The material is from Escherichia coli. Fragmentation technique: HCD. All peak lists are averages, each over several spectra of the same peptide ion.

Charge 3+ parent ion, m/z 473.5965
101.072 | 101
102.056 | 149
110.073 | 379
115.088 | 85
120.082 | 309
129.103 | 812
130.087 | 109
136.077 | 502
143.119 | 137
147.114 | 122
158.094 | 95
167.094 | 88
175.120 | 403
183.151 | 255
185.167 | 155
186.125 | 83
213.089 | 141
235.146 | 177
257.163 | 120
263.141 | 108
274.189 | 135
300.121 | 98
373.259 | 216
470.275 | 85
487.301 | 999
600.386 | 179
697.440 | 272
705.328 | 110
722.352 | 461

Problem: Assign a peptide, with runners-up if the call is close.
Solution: KAYGSTNPINVVR
ID confidence: confident, 99%

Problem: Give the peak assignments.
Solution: 136.077 = Y immonium, 158.094 = y1-NH3, 175.120 = y1, 257.163 = y2-NH3, 274.189 = y2, 373.259 = y3, 470.275 = y4-NH3, 487.301 = y4, 600.386 = y5, 697.440 = y6, 705.328 = b7-NH3, 722.352 = b7

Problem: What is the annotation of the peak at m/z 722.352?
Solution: Peak m/z 722.352 -> b7: the first 7 residues (KAYGSTN), charge 1+.

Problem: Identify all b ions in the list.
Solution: b7.